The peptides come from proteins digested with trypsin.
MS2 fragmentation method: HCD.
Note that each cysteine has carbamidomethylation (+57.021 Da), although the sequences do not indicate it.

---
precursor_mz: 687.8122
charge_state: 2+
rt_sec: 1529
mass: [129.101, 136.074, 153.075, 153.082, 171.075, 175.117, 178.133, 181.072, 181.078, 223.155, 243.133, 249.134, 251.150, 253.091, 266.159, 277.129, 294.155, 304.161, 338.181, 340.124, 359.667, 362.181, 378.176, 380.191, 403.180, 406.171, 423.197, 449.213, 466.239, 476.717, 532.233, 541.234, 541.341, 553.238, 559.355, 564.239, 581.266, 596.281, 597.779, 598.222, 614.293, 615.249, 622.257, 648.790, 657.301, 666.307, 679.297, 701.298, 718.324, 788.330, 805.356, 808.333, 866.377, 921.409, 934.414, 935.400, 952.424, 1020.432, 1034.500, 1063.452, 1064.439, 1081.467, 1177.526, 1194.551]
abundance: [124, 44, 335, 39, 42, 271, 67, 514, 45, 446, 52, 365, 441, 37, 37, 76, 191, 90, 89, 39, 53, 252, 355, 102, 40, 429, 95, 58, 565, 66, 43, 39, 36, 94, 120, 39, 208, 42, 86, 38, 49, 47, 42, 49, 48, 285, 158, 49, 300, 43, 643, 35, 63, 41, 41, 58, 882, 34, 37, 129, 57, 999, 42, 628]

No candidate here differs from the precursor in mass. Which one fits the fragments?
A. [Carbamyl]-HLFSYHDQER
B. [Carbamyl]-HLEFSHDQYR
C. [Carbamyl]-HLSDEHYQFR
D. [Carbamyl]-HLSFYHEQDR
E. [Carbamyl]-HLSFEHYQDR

B
The b and y ions that match come to 9 for A, 18 for B, 7 for C, 7 for D and 11 for E.

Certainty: firm, 99%
Fragment assignments: 175.12 [y1+], 338.18 [y2+], 466.24 [y3+], 581.27 [y4+], 718.32 [y5+], 359.67 [y5++], 805.36 [y6+], 403.18 [y6++], 952.42 [y7+], 476.72 [y7++], 1081.47 [y8+], 541.23 [y8++], 1194.55 [y9+], 597.78 [y9++], 181.07 [b1+], 294.16 [b2+], 423.20 [b3+], 657.30 [b5+], 449.21 [y3-NH3+], 564.24 [y4-NH3+], 701.30 [y5-NH3+], 788.33 [y6-NH3+], 934.41 [y7-H2O+], 935.40 [y7-NH3+], 1063.45 [y8-H2O+], 1064.44 [y8-NH3+], 532.23 [y8-H2O++], 1177.53 [y9-NH3+], 153.08 [a1+], 266.16 [a2+], 679.30 [prec-NH3++], 243.13 [int. LE], 253.09 [int. HD], 340.12 [int. SHD], 136.07 [Y immonium]